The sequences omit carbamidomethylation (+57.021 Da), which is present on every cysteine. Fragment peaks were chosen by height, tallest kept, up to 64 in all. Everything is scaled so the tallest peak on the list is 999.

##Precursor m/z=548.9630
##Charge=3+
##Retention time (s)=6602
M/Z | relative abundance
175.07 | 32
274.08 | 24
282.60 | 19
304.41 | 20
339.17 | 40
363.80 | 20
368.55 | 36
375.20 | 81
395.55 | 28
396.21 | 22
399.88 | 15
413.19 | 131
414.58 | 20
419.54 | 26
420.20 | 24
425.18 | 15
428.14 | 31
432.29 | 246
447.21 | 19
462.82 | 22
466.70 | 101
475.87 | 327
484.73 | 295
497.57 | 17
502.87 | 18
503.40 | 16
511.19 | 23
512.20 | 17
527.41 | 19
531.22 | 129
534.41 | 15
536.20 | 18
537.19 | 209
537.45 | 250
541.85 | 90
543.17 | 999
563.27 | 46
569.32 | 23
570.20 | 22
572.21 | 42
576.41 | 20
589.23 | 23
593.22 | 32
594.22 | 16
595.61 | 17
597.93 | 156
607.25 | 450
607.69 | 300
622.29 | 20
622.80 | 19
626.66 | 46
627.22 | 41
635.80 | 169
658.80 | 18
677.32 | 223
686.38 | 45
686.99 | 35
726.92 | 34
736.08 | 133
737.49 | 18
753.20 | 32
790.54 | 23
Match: GHTPFLTTLNMGTVR
Chance of being right: 99%
Modifications: none
Molecular formula: C72H117N21O21S
Calculated mass: 1643.8454 Da
Error: +13.2 ppm
Matched intensity: 60%
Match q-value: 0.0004
From protein: ATP synthase epsilon chain (atpC, S7TPA8)
Precursor neutral mass: 1643.867 Da
Stretches of unproven order: G1-T8
Labelled peaks:
y1 +R: 175.07
y2 +V: 274.08
y3 +T: 375.20
y4 +G: 432.29
y5 +M: 563.27
y6 +N: 677.32
y6 2+: 339.17
y7 +L: 790.54
b8 2+: 428.14
b9 2+ +L: 484.73
b10 2+ +N: 541.85
b11 2+ +M: 607.25
b12 2+ +G: 635.80
b13 2+ +T: 686.38
b14 2+ +V: 736.08
b9-H2O 2+: 475.87
precursor-H2O 3+: 543.17

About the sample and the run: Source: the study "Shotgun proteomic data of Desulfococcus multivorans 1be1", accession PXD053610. The sample originates from Desulfococcus multivorans DSM 2059. The sample: strain: 1be1 (DSM 2059); material: cells; extract: whole-cell lysate, tryptic digest (soluble proteins, shotgun). Proteins were digested with trypsin. The instrument in this experiment was Bruker Daltonics amaZon series. The fragment scans are low resolution (about ±0.5 m/z).